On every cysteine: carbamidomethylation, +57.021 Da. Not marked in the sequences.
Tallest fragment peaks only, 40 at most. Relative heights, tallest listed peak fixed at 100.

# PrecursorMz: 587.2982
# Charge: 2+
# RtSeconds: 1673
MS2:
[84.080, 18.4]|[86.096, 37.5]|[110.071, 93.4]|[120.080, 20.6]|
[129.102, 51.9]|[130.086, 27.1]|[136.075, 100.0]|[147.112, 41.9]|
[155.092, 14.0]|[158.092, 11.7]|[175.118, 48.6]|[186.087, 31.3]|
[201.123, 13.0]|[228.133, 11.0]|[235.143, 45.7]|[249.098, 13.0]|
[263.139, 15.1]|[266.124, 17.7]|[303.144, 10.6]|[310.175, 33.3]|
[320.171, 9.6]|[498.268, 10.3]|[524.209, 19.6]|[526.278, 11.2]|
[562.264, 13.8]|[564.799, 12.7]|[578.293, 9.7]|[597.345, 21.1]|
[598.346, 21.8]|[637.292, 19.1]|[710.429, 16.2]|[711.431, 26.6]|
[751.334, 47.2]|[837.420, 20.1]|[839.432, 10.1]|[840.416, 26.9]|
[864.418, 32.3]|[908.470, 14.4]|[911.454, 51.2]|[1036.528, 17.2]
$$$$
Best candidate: VYASYNTSLR, probability 0.90
Modified residues: none
Formula: C52H80N14O17
Monoisotopic mass: 1172.5826 Da
Error: -0.6 ppm
Share of listed intensity explained: 32%
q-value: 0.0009
Precursor neutral mass: 1172.582 Da
Assigned peaks: 86.096 [Imm-L/I]; 136.075 [Imm-Y]; 158.092 [y1-NH3]; 175.118 [y1]; 235.143 [a2]; 263.139 [b2]; 578.293 [prec-H2O²⁺]; 840.416 [y7]; 911.454 [y8]

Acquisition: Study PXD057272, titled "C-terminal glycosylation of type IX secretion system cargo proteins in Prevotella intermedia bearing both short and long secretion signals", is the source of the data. Species sampled: Prevotella intermedia ATCC 25611 = DSM 20706. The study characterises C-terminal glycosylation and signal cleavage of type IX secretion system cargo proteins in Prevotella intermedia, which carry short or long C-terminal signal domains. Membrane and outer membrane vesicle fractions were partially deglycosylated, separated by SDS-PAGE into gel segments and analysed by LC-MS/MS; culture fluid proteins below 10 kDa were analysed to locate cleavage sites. The sample: strain: ATCC 25611; medium: brain-heart infusion and tryptic soy broth with hemin, vitamin K and cysteine; time: 24 h growth. The enzyme used for digestion was trypsin. The data come from Orbitrap Fusion Lumos.